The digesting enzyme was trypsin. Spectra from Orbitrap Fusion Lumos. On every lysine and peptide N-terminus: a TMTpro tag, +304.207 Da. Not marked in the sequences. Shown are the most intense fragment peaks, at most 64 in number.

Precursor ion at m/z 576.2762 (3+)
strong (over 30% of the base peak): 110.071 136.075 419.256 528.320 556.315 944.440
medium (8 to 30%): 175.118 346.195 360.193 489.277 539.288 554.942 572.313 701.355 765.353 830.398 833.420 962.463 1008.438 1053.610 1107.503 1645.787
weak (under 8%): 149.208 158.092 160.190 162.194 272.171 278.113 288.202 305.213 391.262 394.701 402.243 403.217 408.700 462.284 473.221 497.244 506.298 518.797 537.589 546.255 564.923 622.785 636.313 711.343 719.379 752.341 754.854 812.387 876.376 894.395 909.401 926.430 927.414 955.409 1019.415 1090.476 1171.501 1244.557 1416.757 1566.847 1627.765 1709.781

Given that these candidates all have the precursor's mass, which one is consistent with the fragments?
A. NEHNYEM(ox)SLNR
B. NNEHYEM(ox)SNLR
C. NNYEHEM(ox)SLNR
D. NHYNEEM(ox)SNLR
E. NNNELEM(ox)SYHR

D, peptide NHYNEEM(ox)SNLR. b and y ion matches: 8 for A, 9 for B, 8 for C, 16 for D and 2 for E.

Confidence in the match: 99%
Peak identities: {"175.118": "y_1", "288.202": "y_2", "402.243": "y_3", "489.277": "y_4", "636.313": "y_5", "765.353": "y_6", "894.395": "y_7", "1008.438": "y_8", "1171.501": "y_9", "419.256": "b_1", "556.315": "b_2", "719.379": "b_3", "360.193": "b_3(2+)", "833.420": "b_4", "962.463": "b_5", "546.255": "b_6(2+)", "158.092": "y_1-17", "572.313": "y_5-64", "701.355": "y_6-64", "830.398": "y_7-64", "944.440": "y_8-64", "1107.503": "y_9-64", "1244.557": "y_10-64", "539.288": "b_2-17", "408.700": "b_4-17(2+)", "473.221": "b_5-17(2+)", "391.262": "a_1", "528.320": "a_2", "554.942": "precursor-64(3+)", "278.113": "int YN", "110.071": "immonium H", "136.075": "immonium Y", "305.213": "cleaved tag"}